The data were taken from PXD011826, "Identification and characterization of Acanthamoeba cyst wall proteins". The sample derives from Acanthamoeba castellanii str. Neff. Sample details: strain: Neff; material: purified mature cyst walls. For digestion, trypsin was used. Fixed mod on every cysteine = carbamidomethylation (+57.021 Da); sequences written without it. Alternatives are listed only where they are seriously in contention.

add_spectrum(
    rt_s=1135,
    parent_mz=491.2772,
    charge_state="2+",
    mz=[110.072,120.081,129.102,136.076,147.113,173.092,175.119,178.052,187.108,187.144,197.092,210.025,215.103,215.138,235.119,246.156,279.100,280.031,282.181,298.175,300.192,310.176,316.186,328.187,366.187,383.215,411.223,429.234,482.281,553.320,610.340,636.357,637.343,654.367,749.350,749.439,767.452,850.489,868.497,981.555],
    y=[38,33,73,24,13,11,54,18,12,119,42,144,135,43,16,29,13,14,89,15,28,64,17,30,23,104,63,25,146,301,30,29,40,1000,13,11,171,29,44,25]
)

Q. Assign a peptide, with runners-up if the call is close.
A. {"[+42.0106]-ATITAVHAR": 0.99}

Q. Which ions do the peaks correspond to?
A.
ion	m/z
y(1)	175.119
y(2)	246.156
y(3)	383.215
y(4)	482.281
y(5)	553.320
y(6)	654.367
y(7)	767.452
y(8)	868.497
b(2)	215.103
b(3)	328.187
b(4)	429.234
y(3)-NH3	366.187
y(6)-H2O	636.357
y(6)-NH3	637.343
y(7)-H2O	749.439
y(8)-H2O	850.489
b(2)-H2O	197.092
b(3)-H2O	310.176
b(4)-H2O	411.223
a(2)	187.108
a(3)	300.192
int. TA	173.092
int. TI-CO	187.144
int. TI	215.138
int. TIT-H2O	298.175
int. TIT	316.186
imm H	110.072

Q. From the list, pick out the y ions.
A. y1, y2, y3, y4, y5, y6, y7 and y8.

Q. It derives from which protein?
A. phosphopyruvate hydratase (ACA1_275720, L8GRZ9), residues 2 to 10.

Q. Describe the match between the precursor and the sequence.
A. theoretical_mz=491.2774; error=-0.5 ppm.